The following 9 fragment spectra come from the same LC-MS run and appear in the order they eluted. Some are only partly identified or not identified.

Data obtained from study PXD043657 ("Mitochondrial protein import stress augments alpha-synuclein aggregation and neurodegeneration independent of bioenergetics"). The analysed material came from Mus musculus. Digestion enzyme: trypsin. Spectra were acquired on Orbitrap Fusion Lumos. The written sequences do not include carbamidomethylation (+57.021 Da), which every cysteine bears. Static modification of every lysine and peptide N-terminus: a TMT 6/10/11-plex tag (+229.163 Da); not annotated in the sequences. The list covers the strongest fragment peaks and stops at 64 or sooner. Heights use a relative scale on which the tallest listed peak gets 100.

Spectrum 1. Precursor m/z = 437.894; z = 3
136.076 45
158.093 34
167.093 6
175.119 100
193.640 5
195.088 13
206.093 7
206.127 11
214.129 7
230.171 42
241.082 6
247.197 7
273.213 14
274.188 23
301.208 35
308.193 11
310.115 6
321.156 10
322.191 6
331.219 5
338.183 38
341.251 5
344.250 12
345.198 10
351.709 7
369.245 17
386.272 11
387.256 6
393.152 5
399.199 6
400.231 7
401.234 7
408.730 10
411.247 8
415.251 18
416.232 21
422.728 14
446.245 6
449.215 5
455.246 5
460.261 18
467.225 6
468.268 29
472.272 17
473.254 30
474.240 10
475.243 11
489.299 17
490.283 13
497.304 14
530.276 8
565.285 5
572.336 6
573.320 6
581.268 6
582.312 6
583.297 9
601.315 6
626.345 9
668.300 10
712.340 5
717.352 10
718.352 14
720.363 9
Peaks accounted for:
158.093  y1-17
175.119  y1
206.127  y3^2
230.171  intact tag
273.213  a1
274.188  y2
301.208  b1
310.115  internal N[+0.9840]GH
387.256  a2
411.247  y3
415.251  b2
449.215  y8^2
455.246  b3-17
468.268  y4
472.272  b3
583.297  y5
712.340  y6
Rank 1: ANGQEN[+0.9840]GHVR (confidence 0.75); else AN[+0.9840]GQENGHVR (confidence 0.10); else ANGQ[+0.9840]ENGHVR (confidence 0.05)

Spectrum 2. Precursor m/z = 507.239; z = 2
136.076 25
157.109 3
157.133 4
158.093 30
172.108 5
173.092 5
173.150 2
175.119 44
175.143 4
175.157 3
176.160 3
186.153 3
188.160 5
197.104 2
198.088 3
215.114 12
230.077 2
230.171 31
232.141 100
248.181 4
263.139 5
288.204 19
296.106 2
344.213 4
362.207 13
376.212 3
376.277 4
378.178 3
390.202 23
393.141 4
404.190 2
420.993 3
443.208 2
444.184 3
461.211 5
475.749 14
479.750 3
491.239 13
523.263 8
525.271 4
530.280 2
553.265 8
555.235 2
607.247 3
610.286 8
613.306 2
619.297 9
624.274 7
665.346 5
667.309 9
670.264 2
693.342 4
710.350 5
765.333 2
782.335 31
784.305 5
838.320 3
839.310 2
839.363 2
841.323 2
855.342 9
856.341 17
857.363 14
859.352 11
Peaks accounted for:
136.076  imm(Y)
157.109  y1-18
158.093  y1-17
175.119  y1
215.114  y2-17
230.077  internal GGD
230.171  intact tag
232.141  y2
362.207  a1
390.202  b1
393.141  internal YGGD
404.190  y4
444.184  y5-17
461.211  y5
525.271  a2
553.265  b2
607.247  y6-17
610.286  b3
624.274  y6
667.309  b4
782.335  b5
839.363  b6
Rank 1: CYGGDGR (confidence 0.98)

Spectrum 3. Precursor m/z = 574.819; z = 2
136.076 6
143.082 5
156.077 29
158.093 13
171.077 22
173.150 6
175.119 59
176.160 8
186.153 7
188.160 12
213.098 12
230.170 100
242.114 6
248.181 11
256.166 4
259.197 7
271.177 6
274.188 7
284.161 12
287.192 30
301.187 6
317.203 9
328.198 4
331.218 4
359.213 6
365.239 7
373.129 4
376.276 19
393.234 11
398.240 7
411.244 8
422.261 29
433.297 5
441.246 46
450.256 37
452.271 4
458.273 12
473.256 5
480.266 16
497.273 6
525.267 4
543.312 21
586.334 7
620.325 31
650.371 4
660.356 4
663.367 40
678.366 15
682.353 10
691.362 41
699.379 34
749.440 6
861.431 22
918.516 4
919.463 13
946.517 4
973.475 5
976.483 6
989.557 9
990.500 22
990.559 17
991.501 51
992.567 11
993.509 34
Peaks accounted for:
136.076  imm(Y)
158.093  y1-17
175.119  y1
230.170  intact tag
242.114  internal P[+15.9949]GA
259.197  a1
271.177  y2-17
284.161  internal P[+15.9949]GL
287.192  b1
328.198  y3-17
422.261  a2
441.246  y4-17
450.256  b2
458.273  y4
525.267  internal P[+15.9949]GAP[+15.9949]GL
586.334  y6
620.325  b4
663.367  a5
682.353  y7-17
691.362  b5
699.379  y7
861.431  b7
Rank 1: GYP[+15.9949]GAP[+15.9949]GLR (confidence 0.75)

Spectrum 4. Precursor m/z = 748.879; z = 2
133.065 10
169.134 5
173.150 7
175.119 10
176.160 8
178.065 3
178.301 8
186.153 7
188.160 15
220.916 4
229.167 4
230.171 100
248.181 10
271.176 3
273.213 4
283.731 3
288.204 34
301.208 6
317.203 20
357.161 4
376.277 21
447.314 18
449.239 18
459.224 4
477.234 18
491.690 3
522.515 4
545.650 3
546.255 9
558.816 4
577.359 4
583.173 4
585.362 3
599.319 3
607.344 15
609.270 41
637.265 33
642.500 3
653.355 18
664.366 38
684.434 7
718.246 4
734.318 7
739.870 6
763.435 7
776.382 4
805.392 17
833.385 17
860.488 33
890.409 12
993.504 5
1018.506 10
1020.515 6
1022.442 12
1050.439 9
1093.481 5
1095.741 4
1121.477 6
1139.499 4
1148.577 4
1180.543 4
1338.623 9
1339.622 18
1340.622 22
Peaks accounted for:
230.171  intact tag
317.203  b1
357.161  internal CPV
376.277  y1
447.314  y2
449.239  a2
459.224  b2-18
477.234  b2
607.344  y3
609.270  a3
637.265  b3
664.366  y4
734.318  b4
739.870  precursor-18^2
763.435  y5
805.392  a5
833.385  b5
860.488  y6
890.409  b6
1020.515  y7
1022.442  a7
1050.439  b7
1093.481  a8
1121.477  b8
1180.543  y8
Rank 1: SCCPVGCAK (confidence 0.99)

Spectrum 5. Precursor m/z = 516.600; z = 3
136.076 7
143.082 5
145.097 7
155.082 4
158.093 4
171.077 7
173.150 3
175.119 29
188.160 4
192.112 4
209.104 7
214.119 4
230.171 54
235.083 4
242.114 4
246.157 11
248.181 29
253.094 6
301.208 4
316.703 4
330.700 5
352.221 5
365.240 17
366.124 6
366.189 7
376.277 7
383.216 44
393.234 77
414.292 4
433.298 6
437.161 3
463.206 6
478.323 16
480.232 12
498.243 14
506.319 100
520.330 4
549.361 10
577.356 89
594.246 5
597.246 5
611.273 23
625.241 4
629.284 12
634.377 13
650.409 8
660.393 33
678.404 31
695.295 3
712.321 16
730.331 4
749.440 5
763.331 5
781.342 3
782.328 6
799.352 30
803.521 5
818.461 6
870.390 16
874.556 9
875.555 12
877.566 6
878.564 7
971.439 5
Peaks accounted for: no assignments
Rank 1: unidentified

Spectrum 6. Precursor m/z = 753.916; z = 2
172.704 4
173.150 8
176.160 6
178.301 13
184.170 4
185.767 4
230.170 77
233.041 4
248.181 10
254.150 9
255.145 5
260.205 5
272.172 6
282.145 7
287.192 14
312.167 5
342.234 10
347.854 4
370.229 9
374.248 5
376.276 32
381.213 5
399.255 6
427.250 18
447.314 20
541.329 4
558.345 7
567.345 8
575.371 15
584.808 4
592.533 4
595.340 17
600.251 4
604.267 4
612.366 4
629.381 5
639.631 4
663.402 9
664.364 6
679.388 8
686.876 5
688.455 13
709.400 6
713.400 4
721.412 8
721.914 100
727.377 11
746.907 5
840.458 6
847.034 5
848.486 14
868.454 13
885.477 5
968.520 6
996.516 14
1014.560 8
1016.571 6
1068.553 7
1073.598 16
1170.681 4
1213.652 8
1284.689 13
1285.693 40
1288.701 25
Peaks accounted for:
230.170  intact tag
287.192  b1
370.229  b2-64
376.276  y1
427.250  b3-64
447.314  y2
558.345  y3-17
575.371  y3
595.340  b5-64
688.455  y4
721.914  precursor-64^2
848.486  y5
868.454  b7-64
996.516  b8-64
1016.571  y7
1073.598  y8
Rank 1: GM[+15.9949]GPACLQAK (confidence 0.99)

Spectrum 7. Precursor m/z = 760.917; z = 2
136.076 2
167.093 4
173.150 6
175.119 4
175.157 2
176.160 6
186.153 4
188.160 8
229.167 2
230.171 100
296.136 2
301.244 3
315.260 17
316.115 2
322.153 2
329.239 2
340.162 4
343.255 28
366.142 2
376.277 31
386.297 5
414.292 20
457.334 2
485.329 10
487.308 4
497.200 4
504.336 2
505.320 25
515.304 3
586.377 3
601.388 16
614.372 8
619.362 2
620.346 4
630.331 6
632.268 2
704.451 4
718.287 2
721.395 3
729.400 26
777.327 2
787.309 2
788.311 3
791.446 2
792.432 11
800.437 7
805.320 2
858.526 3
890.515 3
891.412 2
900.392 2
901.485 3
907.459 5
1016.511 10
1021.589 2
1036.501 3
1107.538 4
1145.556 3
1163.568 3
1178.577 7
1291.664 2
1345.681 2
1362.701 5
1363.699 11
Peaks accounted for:
230.171  intact tag
315.260  a1
316.115  internal AED
343.255  b1
376.277  y1
386.297  a2
414.292  b2
457.334  a3
485.329  b3
487.308  y2-18
505.320  y2
586.377  a4
614.372  b4
620.346  y3
721.395  y4
729.400  b5
792.432  y5
800.437  b6
901.485  b7
907.459  y6
1016.511  b8
1036.501  y7
1107.538  y8
1145.556  b9
1178.577  y9
Rank 1: LAAEDATN[+0.9840]EK (confidence 0.99)

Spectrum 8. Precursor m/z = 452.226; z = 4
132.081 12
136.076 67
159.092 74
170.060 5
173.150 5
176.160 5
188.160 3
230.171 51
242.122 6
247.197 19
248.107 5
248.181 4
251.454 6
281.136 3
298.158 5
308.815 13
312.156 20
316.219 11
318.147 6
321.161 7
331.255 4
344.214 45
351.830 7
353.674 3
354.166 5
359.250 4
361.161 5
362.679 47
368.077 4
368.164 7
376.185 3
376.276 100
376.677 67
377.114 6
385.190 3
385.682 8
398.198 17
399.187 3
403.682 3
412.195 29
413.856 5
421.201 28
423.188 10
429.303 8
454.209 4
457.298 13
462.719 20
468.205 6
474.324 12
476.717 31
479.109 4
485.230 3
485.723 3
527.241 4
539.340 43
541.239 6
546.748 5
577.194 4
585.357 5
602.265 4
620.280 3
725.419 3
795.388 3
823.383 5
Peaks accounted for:
136.076  imm(Y)
159.092  imm(W)
230.171  intact tag
316.219  a1
344.214  b1
359.250  y1-17
368.077  internal E[+37.9469]AE
376.276  y1
429.303  a2
457.298  b2
539.340  y2
585.357  b3
602.265  y7-18^2
725.419  y3
795.388  a5
823.383  b5
Rank 1: NLQEAEEWYK, carrying a calcium ion in place of two protons (+37.947 Da) at an undetermined site (confidence 0.90)

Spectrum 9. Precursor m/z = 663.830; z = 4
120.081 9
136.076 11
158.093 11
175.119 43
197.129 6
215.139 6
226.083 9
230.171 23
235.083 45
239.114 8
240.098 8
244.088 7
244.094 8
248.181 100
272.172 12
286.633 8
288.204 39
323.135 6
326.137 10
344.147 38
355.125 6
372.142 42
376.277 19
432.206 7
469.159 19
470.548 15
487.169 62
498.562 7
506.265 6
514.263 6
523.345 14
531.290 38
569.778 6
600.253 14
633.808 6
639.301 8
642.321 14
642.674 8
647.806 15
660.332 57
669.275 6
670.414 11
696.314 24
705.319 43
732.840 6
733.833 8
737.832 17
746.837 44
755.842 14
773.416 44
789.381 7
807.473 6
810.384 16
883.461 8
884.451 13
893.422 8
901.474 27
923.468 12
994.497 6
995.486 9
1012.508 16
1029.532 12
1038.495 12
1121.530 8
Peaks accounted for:
136.076  imm(Y)
158.093  y1-17
175.119  y1
197.129  internal TI-18
215.139  internal TI
230.171  intact tag
235.083  internal N[-17.0265]H
244.094  internal QD
288.204  y2
432.206  b9^3
470.548  b10^3
506.265  y8-18^2
514.263  y4-17
531.290  y4
642.321  y5-18
647.806  b9^2
660.332  y5
696.314  b10-18^2
705.319  b10^2
746.837  b11-18^2
755.842  b11^2
773.416  y6
883.461  y7-18
884.451  y7-17
901.474  y7
1012.508  y8-17
1029.532  y8
Rank 1: HN[-17.0265]HDLSSYQDTIQQLENELR (confidence 0.35); else HNHDLSSYQ[-17.0265]DTIQQLENELR (confidence 0.35)